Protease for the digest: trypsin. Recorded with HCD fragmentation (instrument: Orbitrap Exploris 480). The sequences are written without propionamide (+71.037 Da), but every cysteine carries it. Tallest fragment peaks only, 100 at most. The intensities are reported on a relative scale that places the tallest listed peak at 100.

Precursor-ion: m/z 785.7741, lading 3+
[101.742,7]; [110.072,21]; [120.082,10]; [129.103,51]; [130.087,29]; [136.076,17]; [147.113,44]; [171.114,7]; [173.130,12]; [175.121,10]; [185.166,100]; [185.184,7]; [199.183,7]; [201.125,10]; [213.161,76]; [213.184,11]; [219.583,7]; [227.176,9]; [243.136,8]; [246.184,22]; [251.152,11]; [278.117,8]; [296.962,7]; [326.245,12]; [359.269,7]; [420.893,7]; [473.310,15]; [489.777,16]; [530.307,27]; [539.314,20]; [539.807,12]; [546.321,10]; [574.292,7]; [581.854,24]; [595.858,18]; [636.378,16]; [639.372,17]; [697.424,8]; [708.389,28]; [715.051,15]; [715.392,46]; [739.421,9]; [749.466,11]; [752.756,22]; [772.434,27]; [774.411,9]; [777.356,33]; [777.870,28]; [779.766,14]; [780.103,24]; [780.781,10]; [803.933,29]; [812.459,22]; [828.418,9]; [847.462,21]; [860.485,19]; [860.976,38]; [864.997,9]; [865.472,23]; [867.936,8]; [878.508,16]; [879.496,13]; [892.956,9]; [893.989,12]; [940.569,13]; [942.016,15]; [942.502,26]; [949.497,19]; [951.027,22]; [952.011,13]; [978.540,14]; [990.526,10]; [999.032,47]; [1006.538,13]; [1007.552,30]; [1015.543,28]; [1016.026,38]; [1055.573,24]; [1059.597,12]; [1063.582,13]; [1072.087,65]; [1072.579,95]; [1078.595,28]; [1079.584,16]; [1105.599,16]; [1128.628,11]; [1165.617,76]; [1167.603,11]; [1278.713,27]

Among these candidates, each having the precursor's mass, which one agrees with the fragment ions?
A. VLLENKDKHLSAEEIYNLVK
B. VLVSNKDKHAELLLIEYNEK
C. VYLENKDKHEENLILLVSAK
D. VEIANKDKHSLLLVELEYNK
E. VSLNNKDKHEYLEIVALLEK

A - VLLENKDKHLSAEEIYNLVK.

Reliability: almost certain, 99%
Peaks accounted for: 147.113 y1, 246.184 y2, 359.269 y3, 473.310 y4, 636.378 y5, 749.466 y6, 878.508 y7, 1007.552 y8, 1078.595 y9, 539.807 y9^2, 1165.617 y10, 1278.713 y11, 708.389 y12^2, 772.434 y13^2, 893.989 y15^2, 951.027 y16^2, 1015.543 y17^2, 1072.087 y18^2, 1128.628 y19^2, 752.756 y19^3, 213.161 b2, 326.245 b3, 697.424 b6, 812.459 b7, 940.569 b8, 539.314 b9^2, 595.858 b10^2, 639.372 b11^2, 739.421 b13^2, 803.933 b14^2, 942.016 b16^2, 999.032 b17^2, 1055.573 b18^2, 129.103 y1-H2O, 130.087 y1-NH3, 860.485 y7-H2O, 990.526 y8-NH3, 942.502 y16-NH3^2, 1006.538 y17-H2O^2, 1063.582 y18-NH3^2, 1059.597 b9-H2O, 530.307 b9-H2O^2, 185.166 a2, 779.766 parent-H2O^3, 780.103 parent-NH3^3, 173.130 internal LS-CO, 199.183 internal LL-CO, 201.125 internal LS, 227.176 internal LL, 243.136 internal LE, 251.152 internal HL, 278.117 internal YN, 110.072 imm H, 136.076 imm Y